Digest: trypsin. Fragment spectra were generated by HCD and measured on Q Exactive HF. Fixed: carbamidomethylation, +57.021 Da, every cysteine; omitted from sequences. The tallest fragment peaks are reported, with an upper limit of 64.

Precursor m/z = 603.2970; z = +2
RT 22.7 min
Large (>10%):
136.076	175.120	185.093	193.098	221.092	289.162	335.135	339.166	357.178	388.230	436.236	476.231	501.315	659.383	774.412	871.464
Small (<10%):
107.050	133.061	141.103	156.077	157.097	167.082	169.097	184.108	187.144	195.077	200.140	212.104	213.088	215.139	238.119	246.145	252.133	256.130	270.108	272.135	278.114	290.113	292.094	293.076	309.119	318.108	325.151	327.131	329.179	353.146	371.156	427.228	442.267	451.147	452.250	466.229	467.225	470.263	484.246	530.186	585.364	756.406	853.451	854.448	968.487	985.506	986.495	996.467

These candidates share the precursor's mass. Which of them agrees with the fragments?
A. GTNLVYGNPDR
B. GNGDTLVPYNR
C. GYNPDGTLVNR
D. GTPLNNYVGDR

Answer: C

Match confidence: 99%
Peak annotations: [(136.076, "immonium Y"), (175.120, "y1"), (184.108, "internal-NP-28"), (185.093, "internal-PD-28"), (187.144, "internal-TL-28"), (193.098, "a2"), (212.104, "internal-NP"), (213.088, "internal-PD"), (215.139, "internal-TL"), (221.092, "b2"), (270.108, "internal-PDG"), (272.135, "y2-17"), (278.114, "internal-YN"), (289.162, "y2"), (318.108, "b3-17"), (327.131, "internal-NPD"), (335.135, "b3"), (371.156, "internal-PDGT"), (388.230, "y3"), (427.228, "y8-18^2+"), (436.236, "y8^2+"), (501.315, "y4"), (530.186, "b5-17"), (659.383, "y6"), (756.406, "y7-18"), (774.412, "y7"), (853.451, "y8-18"), (871.464, "y8"), (968.487, "y9-17"), (985.506, "y9")]